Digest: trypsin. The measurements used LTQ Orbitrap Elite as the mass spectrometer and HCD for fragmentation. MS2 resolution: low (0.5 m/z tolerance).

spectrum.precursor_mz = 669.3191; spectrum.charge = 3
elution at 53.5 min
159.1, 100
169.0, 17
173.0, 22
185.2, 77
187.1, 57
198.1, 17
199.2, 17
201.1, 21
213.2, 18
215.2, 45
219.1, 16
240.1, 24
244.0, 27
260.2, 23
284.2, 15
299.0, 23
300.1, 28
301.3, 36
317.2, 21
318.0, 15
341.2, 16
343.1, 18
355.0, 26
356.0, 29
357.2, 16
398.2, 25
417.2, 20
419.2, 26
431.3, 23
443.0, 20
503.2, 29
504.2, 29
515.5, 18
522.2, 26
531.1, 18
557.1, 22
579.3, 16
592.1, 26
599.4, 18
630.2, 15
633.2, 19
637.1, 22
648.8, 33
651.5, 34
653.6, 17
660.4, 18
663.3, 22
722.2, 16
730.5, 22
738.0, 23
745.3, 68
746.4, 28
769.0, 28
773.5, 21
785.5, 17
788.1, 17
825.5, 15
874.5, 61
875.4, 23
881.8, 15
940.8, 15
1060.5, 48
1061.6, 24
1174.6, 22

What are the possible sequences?
ASGTVVMWNWENQDQLK, secure

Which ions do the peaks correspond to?
260.2,y2
503.2,y4
745.3,y6
874.5,y7
1060.5,y8
531.1,y8++
1174.6,y9
317.2,b4
417.2,b8++
198.1,b3-H2O
398.2,b5-H2O
663.3,parent-H2O+++
875.4,y7 iso1
1061.6,y8 iso1